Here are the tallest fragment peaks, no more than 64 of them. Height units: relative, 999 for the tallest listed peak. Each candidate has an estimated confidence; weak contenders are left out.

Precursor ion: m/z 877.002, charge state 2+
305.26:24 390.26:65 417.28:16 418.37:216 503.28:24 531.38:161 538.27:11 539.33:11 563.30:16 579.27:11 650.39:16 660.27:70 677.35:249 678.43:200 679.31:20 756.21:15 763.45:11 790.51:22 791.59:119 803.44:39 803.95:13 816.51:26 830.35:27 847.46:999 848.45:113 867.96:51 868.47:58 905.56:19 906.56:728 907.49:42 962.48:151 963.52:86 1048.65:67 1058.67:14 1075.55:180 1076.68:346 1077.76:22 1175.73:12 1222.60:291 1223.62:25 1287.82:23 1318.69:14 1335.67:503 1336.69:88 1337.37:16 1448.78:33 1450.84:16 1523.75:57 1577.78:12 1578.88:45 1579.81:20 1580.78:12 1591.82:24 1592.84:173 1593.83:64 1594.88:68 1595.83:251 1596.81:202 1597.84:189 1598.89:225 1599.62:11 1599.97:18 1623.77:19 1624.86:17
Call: [TMTpro]-ILFLDGLPNYQR
Chance of being right: 99%
Matched intensity: 73%; Observed mass: 1751.989 Da
Assigned peaks: a1 = 390.26; b1 = 418.37; a2 = 503.28; b2 = 531.38; y5-NH3 = 660.27; y5 = 677.35; b3 = 678.43; b3+i = 679.31; y6 = 790.51; b4 = 791.59; y7-NH3 = 830.35; y7 = 847.46; y7+i = 848.45; parent-H2O²⁺ = 867.96; b5 = 906.56; b5+i = 907.49; y8 = 962.48; a7 = 1048.65; y9 = 1075.55; b7 = 1076.68; b7+i = 1077.76; y10 = 1222.60; y10+i = 1223.62; b9 = 1287.82; y11 = 1335.67; y11+i = 1336.69; b10 = 1450.84; b11 = 1578.88; b11+i = 1579.81

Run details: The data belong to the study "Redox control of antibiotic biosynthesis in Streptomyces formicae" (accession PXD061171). The sample was obtained from Streptomyces formicae. enzyme=trypsin. Spectra were recorded on Orbitrap Eclipse using CID fragmentation. Expect fragment mass errors of up to 0.5 m/z.